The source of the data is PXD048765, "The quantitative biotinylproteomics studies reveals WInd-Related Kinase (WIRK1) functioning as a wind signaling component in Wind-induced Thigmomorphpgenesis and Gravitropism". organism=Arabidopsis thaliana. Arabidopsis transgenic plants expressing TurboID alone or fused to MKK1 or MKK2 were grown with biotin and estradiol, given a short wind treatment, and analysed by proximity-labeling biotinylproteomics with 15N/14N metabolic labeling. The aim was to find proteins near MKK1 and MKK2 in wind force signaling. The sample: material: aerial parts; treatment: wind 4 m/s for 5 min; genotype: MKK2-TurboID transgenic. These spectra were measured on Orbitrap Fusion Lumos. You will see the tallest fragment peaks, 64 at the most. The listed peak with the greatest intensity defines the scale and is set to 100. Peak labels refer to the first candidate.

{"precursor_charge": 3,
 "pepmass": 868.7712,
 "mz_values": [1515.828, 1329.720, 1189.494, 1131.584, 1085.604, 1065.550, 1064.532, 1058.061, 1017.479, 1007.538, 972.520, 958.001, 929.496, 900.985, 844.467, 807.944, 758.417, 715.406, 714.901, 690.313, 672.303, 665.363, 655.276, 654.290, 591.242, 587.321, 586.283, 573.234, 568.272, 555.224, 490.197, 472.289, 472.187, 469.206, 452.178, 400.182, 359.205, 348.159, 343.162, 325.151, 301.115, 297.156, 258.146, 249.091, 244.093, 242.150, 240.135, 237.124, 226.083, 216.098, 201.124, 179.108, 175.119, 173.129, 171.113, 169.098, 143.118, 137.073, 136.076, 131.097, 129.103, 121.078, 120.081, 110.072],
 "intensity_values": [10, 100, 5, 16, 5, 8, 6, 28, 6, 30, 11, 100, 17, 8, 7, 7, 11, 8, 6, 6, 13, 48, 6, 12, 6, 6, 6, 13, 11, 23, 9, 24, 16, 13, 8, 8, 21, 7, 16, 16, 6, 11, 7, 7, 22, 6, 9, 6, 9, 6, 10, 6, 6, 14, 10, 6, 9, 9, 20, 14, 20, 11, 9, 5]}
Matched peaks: 175.119: y(1)+; 359.205: y(3)+; 472.289: y(4)+; 587.321: y(5)+; 715.406: y(6)+; 844.467: y(7)+; 972.520: y(8)+; 1085.604: y(9)+; 1329.720: y(11)+; 665.363: y(11)++; 714.901: y(12)++; 1515.828: y(13)+; 758.417: y(13)++; 807.944: y(14)++; 900.985: y(16)++; 929.496: y(17)++; 958.001: y(18)++; 1007.538: y(19)++; 1058.061: y(20)++; 1131.584: y(21)++; 244.093: b(2)+; 343.162: b(3)+; 490.197: b(4)+; 591.242: b(5)+; 690.313: b(6)+; 226.083: b(2)-H2O+; 325.151: b(3)-H2O+; 472.187: b(4)-H2O+; 573.234: b(5)-H2O+; 672.303: b(6)-H2O+; 216.098: a(2)+; 173.129: TV-CO internal; 201.124: TV internal; 240.135: EK-H2O internal; 242.150: LQ internal; 249.091: M[Oxidation]T internal; 258.146: EK internal; 301.115: GGGE internal; 348.159: VM[Oxidation]T internal; 120.081: imm(F)
Proposed peptide: ENVM[Oxidation]TVGGGEVSVPFLQEKDIPSR (prob. 99%)
Calculated monoisotopic mass: 2603.2901 Da | Error: +0.6 ppm | Explained intensity: 74% | Protein: Protein DNA-DAMAGE INDUCIBLE 1 (DDI1, Q1EBV4) | Order not fixed by the main ion series: E1-N2, G9-E10, P14-F15, P22-S23